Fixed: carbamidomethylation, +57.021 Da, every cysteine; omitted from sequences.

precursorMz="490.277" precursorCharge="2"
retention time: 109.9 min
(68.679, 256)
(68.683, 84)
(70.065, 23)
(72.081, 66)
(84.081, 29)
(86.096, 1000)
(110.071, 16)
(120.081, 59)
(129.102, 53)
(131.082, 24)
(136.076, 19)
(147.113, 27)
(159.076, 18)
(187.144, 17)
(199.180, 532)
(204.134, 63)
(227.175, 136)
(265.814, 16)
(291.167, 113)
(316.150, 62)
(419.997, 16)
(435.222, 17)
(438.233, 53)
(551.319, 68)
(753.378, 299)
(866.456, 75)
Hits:
1. LLSDLFSGK (confident, 99%)
Modifications: none; Molecular formula: C45H74N10O14; Monoisotopic mass: 978.5386 Da; Backbone bonds with an ion: 7 of 8; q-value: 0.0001; From protein: Heat shock protein hsp-1 (hsp-1, P09446); Precursor neutral mass: 978.539 Da; Order taken from the database: S3-D4
Matched peaks:
(68.679, 256) [unknown]
(68.683, 84) [unknown]
(70.065, 23) [unknown]
(72.081, 66) [unknown]
(84.081, 29) [K-NH3 immonium]
(86.096, 1000) [L/I immonium]
(110.071, 16) [unknown]
(120.081, 59) [F immonium]
(129.102, 53) [y1-H2O]
(131.082, 24) [unknown]
(136.076, 19) [unknown]
(147.113, 27) [y1]
(159.076, 18) [unknown]
(187.144, 17) [unknown]
(199.180, 532) [a2]
(204.134, 63) [y2]
(227.175, 136) [b2]
(265.814, 16) [unknown]
(291.167, 113) [y3]
(316.150, 62) [int(LSD)]
(419.997, 16) [unknown]
(435.222, 17) [unknown]
(438.233, 53) [y4]
(551.319, 68) [y5]
(753.378, 299) [y7]
(866.456, 75) [y8]

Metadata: The sample was sourced from Caenorhabditis elegans. Recorded for this sample: material: whole animals, neuronal proteins labelled by TurboID; genotype: pkc-1(nj3) loss of function; pan-neuronal TurboID; time: young adult; extract: streptavidin-enriched proteins, total peptides. Protein digestion was performed with trypsin. Tandem mass spectra were obtained on Q Exactive HF by means of HCD fragmentation.